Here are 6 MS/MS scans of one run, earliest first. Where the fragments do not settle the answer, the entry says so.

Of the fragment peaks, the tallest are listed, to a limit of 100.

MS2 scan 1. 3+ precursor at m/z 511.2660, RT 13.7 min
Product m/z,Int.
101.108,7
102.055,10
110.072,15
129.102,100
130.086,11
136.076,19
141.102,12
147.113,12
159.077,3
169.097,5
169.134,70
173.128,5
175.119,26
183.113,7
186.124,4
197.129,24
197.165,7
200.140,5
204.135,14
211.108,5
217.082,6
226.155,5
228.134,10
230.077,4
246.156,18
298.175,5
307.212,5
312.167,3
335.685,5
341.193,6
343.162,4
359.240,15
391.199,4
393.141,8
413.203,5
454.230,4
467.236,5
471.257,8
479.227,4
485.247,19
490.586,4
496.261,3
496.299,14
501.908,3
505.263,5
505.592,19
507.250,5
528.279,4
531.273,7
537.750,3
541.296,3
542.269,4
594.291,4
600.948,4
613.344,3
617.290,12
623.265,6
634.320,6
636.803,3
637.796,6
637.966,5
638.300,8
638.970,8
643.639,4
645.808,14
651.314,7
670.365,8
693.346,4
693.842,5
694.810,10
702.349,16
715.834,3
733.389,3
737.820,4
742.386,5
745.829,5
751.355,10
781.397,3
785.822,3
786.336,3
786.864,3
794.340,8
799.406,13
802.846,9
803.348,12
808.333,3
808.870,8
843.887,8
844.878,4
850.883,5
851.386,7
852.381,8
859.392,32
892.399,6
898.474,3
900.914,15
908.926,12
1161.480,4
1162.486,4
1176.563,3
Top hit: KINDYVEK[Carbamidomethyl]GSHGK
ID confidence: leaning
Peak annotations: 147.113 [y1]; 204.135 [y2]; 341.193 [y3]; 485.247 [y5]; 670.365 [y6]; 335.685 [y6^2]; 799.406 [y7]; 898.474 [y8]; 531.273 [y9^2]; 1176.563 [y10]; 645.808 [y11^2]; 702.349 [y12^2]; 471.257 [b4]; 634.320 [b5]; 733.389 [b6]; 693.346 [b12^2]; 129.102 [y1-H2O]; 130.086 [y1-NH3]; 186.124 [y2-H2O]; 467.236 [y5-H2O]; 781.397 [y7-H2O]; 391.199 [y7-H2O^2]; 636.803 [y11-H2O^2]; 693.842 [y12-NH3^2]; 454.230 [b4-NH3]; 617.290 [b5-NH3]; 101.108 [a1]; 505.263 [precursor-H2O^3]; 505.592 [precursor-NH3^3]; 343.162 [internal IND]; 393.141 [internal NDY]; 102.055 [immonium E]; 110.072 [immonium H]; 136.076 [immonium Y]

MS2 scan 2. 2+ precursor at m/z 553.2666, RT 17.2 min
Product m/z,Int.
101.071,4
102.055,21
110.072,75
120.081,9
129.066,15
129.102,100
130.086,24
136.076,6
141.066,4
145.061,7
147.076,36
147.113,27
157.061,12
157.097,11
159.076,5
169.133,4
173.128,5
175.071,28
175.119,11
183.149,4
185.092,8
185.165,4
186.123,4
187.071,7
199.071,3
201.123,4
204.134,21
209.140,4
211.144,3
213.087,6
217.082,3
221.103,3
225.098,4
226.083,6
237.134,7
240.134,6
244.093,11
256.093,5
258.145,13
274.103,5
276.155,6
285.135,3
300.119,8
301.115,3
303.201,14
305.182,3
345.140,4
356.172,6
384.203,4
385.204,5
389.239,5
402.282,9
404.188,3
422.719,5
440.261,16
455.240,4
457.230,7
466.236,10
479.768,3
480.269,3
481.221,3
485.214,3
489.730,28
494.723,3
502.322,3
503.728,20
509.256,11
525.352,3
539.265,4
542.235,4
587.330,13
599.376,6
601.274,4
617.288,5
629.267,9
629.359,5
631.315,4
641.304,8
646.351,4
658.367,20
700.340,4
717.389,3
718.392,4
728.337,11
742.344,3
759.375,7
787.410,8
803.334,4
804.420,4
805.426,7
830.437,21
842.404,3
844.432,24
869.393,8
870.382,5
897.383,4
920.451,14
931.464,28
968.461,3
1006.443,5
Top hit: SSSGEAFHVGK
ID confidence: confident
Chemical formula: C47H72N14O17
Intensity explained: 61%
Cleavages seen: 9 of 10
Peak annotations: 147.113 [y1]; 204.134 [y2]; 303.201 [y3]; 440.261 [y4]; 587.330 [y5]; 658.367 [y6]; 787.410 [y7]; 844.432 [y8]; 422.719 [y8^2]; 931.464 [y9]; 466.236 [y9^2]; 175.071 [b2]; 803.334 [b8]; 129.102 [y1-H2O]; 130.086 [y1-NH3]; 186.123 [y2-H2O]; 385.204 [y7-H2O^2]; 457.230 [y9-H2O^2]; 157.061 [b2-H2O]; 244.093 [b3-H2O]; 301.115 [b4-H2O]; 147.076 [a2]; 145.061 [internal SG]; 157.097 [internal VG]; 159.076 [internal GE-CO]; 187.071 [internal GE]; 209.140 [internal HV-CO]; 237.134 [internal HV]; 256.093 [internal SGE-H2O]; 274.103 [internal SGE]; 285.135 [internal FH]; 345.140 [internal SGEA]; 356.172 [internal AFH]; 384.203 [internal FHV]; 455.240 [internal AFHV]; 485.214 [internal EAFH]; 102.055 [immonium E]; 110.072 [immonium H]; 120.081 [immonium F]

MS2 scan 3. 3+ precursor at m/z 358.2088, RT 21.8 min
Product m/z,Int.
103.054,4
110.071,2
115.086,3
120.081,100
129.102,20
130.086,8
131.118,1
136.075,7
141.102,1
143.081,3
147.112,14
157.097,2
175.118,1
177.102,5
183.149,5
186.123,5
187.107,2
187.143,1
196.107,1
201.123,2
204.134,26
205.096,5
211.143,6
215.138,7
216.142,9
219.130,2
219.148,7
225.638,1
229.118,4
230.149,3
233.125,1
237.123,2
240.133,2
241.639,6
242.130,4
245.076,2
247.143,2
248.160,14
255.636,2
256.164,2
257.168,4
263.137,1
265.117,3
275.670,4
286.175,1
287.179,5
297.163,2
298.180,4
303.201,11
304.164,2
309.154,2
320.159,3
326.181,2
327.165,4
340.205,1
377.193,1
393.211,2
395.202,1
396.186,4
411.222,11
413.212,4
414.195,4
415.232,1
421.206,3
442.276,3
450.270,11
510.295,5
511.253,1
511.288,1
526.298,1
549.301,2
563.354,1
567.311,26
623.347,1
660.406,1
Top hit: NT[Dehydrated]KSPLFVGK
ID confidence: tentative
Next best: NTKS[Dehydrated]PLFVGK [tentative]
The doubt is over which residue is modified.
Peak annotations (best match): 147.112 [y1]; 204.134 [y2]; 303.201 [y3]; 450.270 [y4]; 225.638 [y4^2]; 563.354 [y5]; 660.406 [y6]; 326.181 [b3]; 413.212 [b4]; 255.636 [b5^2]; 623.347 [b6]; 129.102 [y1-H2O]; 130.086 [y1-NH3]; 186.123 [y2-H2O]; 187.107 [y2-NH3]; 286.175 [y3-NH3]; 309.154 [b3-NH3]; 395.202 [b4-H2O]; 396.186 [b4-NH3]; 157.097 [internal VG]; 183.149 [internal PL-CO]; 211.143 [internal PL]; 219.148 [internal FV-CO]; 247.143 [internal FV]; 304.164 [internal FVG]; 120.081 [immonium F]

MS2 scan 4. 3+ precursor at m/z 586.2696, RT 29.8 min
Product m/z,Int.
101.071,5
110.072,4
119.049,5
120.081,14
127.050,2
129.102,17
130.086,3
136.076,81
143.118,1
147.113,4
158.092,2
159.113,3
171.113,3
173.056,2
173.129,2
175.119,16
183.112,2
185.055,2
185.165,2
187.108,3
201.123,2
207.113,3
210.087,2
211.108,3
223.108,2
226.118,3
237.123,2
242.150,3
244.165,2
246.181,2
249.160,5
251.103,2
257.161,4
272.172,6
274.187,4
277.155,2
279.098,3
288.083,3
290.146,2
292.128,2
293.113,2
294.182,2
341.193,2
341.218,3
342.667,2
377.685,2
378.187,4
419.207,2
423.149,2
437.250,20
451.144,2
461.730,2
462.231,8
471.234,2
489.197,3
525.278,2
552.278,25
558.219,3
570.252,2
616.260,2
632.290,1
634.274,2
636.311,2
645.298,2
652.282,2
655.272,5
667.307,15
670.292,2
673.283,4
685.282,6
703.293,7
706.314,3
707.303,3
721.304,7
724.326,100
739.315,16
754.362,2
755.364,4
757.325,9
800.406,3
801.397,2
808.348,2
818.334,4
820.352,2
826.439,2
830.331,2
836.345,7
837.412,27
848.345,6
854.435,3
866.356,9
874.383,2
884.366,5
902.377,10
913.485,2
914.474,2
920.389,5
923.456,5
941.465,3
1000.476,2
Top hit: K[Hex]TYDSYLGDDYVR
ID confidence: tentative
Peak annotations: 175.119 [y1]; 274.187 [y2]; 437.250 [y3]; 552.278 [y4]; 667.307 [y5]; 724.326 [y6]; 837.412 [y7]; 419.207 [y7^2]; 1000.476 [y8]; 670.292 [b4]; 757.325 [b5]; 920.389 [b6]; 158.092 [y1-NH3]; 257.161 [y2-NH3]; 706.314 [y6-H2O]; 707.303 [y6-NH3]; 652.282 [b4-H2O]; 739.315 [b5-H2O]; 902.377 [b6-H2O]; 143.118 [internal LG-CO]; 171.113 [internal LG]; 173.056 [internal GD]; 223.108 [internal SY-CO]; 249.160 [internal YL-CO]; 251.103 [internal SY]; 277.155 [internal YL]; 279.098 [internal YD]; 288.083 [internal GDD]; 451.144 [internal GDDY]; 136.076 [immonium Y]

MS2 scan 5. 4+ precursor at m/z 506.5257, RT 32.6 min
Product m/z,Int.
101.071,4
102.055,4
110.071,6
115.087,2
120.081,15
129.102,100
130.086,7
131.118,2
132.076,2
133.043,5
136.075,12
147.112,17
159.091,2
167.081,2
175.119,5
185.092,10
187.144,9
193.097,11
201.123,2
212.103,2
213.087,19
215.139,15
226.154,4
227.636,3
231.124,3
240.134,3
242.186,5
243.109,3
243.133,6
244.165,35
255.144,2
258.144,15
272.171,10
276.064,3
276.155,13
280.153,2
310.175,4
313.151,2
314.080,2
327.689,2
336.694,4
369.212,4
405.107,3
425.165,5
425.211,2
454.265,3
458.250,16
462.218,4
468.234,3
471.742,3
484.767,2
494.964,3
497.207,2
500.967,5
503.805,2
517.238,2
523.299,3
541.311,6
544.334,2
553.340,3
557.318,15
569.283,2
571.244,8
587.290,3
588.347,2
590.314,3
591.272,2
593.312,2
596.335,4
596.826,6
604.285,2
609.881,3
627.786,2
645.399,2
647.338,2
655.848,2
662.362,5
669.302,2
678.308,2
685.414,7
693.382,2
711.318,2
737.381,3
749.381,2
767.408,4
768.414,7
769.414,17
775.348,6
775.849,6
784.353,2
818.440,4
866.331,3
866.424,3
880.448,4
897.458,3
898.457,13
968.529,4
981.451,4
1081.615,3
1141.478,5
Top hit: GYKHTLNQID[Dehydrated]SVKVWPR
ID confidence: tentative
Next best: GYKHTLNQIDS[Dehydrated]VKVWPR [doubtful]
The doubt is over which residue is modified.
Peak annotations (best match): 175.119 [y1]; 272.171 [y2]; 458.250 [y3]; 557.318 [y4]; 685.414 [y5]; 968.529 [y8]; 484.767 [y8^2]; 1081.615 [y9]; 541.311 [y9^2]; 662.362 [y11^2]; 587.290 [b5]; 471.742 [b8^2]; 255.144 [y2-NH3]; 596.335 [y10-H2O^2]; 596.826 [y10-NH3^2]; 468.234 [b4-H2O]; 569.283 [b5-H2O]; 193.097 [a2]; 101.071 [immonium Q]; 110.071 [immonium H]; 136.075 [immonium Y]; 159.091 [immonium W]

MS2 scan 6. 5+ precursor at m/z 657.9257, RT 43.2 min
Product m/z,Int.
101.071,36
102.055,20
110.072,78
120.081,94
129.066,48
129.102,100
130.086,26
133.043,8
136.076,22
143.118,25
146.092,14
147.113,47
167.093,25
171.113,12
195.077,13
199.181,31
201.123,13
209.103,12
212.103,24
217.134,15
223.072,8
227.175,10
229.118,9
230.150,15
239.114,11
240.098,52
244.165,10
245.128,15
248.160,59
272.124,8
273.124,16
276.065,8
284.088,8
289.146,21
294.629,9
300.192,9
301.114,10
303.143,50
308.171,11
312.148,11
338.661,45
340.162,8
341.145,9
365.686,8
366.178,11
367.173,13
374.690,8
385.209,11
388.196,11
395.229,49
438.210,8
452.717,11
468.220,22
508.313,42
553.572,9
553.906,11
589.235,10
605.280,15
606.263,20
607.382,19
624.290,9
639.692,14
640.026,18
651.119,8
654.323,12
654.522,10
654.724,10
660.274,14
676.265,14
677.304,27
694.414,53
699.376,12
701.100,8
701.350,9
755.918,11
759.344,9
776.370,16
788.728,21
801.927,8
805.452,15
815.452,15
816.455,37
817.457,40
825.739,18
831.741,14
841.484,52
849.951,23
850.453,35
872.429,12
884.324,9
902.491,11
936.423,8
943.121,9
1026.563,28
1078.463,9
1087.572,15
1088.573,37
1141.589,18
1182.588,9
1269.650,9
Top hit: QQTQHAVEGDC[Carbamidomethyl]DIH[Carbamidomethyl]VLKQDGQFSVLFTK
ID confidence: leaning
Peak annotations: 147.113 [y1]; 248.160 [y2]; 395.229 [y3]; 508.313 [y4]; 607.382 [y5]; 694.414 [y6]; 841.484 [y7]; 1026.563 [y9]; 1141.589 [y10]; 1269.650 [y11]; 699.376 [y12^2]; 755.918 [y13^2]; 805.452 [y14^2]; 902.491 [y15^2]; 639.692 [y16^3]; 1182.588 [y20^2]; 788.728 [y20^3]; 831.741 [y21^3]; 312.148 [b5^2]; 129.102 [y1-H2O]; 130.086 [y1-NH3]; 230.150 [y2-H2O]; 239.114 [b2-H2O]; 240.098 [b2-NH3]; 340.162 [b3-H2O]; 341.145 [b3-NH3]; 468.220 [b4-H2O]; 605.280 [b5-H2O]; 606.263 [b5-NH3]; 303.143 [b5-H2O^2]; 677.304 [b6-NH3]; 338.661 [b6-H2O^2]; 776.370 [b7-NH3]; 388.196 [b7-H2O^2]; 452.717 [b8-H2O^2]; 676.265 [b12-H2O^2]; 936.423 [b16-NH3^2]; 101.071 [a1]; 654.323 [precursor-H2O^5]; 654.522 [precursor-NH3^5]; 143.118 [internal AV-CO]; 171.113 [internal AV]; 201.123 [internal VE-CO]; 209.103 [internal HA]; 229.118 [internal VE]; 276.065 [internal DC[Carbamidomethyl]]; 300.192 [internal SVL]; 301.114 [internal QDG]; 308.171 [internal IH[Carbamidomethyl]]; 367.173 [internal TQH]; 438.210 [internal TQHA]; 102.055 [immonium E]; 110.072 [immonium H]; 120.081 [immonium F]; 133.043 [immonium C(cam)]; 640.026 [y16^3 isotope]; 654.724 [precursor-NH3^5 isotope]

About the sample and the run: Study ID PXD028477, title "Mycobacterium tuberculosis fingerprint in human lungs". The study's record names Homo sapiens and Mycobacterium tuberculosis H37Rv. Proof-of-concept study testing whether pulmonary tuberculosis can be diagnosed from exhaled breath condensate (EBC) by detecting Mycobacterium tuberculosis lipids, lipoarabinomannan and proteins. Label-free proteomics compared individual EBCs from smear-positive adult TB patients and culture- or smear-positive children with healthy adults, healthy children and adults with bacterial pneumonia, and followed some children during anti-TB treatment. Cleavage enzyme: trypsin. What were the spectra measured on? Q Exactive HF-X.